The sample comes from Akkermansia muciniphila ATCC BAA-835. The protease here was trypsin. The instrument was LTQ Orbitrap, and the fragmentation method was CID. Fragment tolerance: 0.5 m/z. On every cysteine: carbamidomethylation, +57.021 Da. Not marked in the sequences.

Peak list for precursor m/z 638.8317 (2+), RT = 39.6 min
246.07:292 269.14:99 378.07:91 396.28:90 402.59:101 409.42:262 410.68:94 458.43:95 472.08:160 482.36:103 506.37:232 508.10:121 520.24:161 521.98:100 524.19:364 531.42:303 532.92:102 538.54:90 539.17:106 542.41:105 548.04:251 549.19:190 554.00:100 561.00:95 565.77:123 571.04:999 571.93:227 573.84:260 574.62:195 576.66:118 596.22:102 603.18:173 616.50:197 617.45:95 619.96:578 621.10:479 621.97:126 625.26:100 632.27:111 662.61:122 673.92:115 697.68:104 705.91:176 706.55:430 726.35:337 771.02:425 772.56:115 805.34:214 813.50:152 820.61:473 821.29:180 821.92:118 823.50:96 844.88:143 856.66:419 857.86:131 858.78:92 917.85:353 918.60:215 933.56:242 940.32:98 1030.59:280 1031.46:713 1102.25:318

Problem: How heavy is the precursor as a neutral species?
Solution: Subtract 1.00728 from the m/z and multiply the result by 2: 1275.649 Da.

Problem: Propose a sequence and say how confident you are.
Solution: DVEQVAEFIAR
Posterior probability: 99%

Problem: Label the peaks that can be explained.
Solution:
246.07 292 y2
269.14 99 ?
378.07 91 ?
396.28 90 ?
402.59 101 ?
409.42 262 ?
410.68 94 ?
458.43 95 ?
472.08 160 b4
482.36 103 ?
506.37 232 y4
508.10 121 ?
520.24 161 ?
521.98 100 ?
524.19 364 ?
531.42 303 ?
532.92 102 ?
538.54 90 ?
539.17 106 ?
542.41 105 ?
548.04 251 ?
549.19 190 ?
554.00 100 ?
561.00 95 ?
565.77 123 ?
571.04 999 b5
571.93 227 b5 13C
573.84 260 ?
574.62 195 ?
576.66 118 ?
596.22 102 ?
603.18 173 ?
616.50 197 ?
617.45 95 ?
619.96 578 ?
621.10 479 ?
621.97 126 ?
625.26 100 b6-NH3
632.27 111 ?
662.61 122 ?
673.92 115 ?
697.68 104 ?
705.91 176 ?
706.55 430 y6
726.35 337 ?
771.02 425 ?
772.56 115 ?
805.34 214 y7
813.50 152 ?
820.61 473 ?
821.29 180 ?
821.92 118 ?
823.50 96 ?
844.88 143 ?
856.66 419 ?
857.86 131 ?
858.78 92 ?
917.85 353 ?
918.60 215 ?
933.56 242 y8
940.32 98 ?
1030.59 280 ?
1031.46 713 b9
1102.25 318 b10

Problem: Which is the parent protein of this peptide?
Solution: Serine hydroxymethyltransferase (glyA, B2UM06), residues 521 to 531.

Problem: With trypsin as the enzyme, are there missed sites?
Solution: No missed cleavages.

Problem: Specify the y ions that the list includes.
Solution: y2, y4, y6, y7 and y8.

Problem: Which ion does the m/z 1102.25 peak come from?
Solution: At m/z 1102.25: b10, corresponding to the first 10 residues (DVEQVAEFIA), charge 1+.